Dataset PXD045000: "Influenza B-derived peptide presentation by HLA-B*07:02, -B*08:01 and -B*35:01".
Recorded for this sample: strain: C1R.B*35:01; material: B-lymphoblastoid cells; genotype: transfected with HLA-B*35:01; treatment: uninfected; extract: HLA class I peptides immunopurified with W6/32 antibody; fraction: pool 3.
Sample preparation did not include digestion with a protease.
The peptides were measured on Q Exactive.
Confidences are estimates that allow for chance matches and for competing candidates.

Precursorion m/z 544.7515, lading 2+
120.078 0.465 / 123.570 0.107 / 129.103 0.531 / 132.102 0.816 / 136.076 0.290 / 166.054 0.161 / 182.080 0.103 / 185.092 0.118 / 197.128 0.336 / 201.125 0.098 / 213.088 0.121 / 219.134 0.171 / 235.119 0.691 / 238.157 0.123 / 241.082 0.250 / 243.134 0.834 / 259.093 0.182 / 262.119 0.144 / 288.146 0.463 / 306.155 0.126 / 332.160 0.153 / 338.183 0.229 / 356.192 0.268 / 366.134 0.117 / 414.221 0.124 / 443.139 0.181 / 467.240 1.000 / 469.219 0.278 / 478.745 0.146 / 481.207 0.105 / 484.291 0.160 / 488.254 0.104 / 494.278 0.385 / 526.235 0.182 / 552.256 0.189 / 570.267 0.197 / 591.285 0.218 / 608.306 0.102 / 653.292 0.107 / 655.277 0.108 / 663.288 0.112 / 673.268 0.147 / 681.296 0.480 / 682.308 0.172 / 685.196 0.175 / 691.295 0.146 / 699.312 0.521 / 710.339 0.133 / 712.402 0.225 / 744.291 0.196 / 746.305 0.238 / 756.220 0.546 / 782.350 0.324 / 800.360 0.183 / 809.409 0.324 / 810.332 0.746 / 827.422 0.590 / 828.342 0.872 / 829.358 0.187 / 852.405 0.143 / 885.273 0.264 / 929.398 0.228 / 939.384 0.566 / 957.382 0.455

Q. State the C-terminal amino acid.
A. L/I (leucine or isoleucine).

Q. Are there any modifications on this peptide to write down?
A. No modification to report.

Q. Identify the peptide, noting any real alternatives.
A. HPAYTEEEL
Conf.: firm, 99%

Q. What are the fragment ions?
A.
  132.102 y1
  235.119 b2
  306.155 b3
  469.219 b4
  570.267 b5
  699.312 b6
  828.342 b7
  957.382 b8
  243.134 y2-H2O
  288.146 b3-H2O
  552.256 b5-H2O
  681.296 b6-H2O
  810.332 b7-H2O
  939.384 b8-H2O
  800.360 a7
  929.398 a8
  241.082 int(EE-H2O)
  259.093 int(EE)
  332.160 int(PAY)
  691.295 int(PAYTEE)
  136.076 Y immonium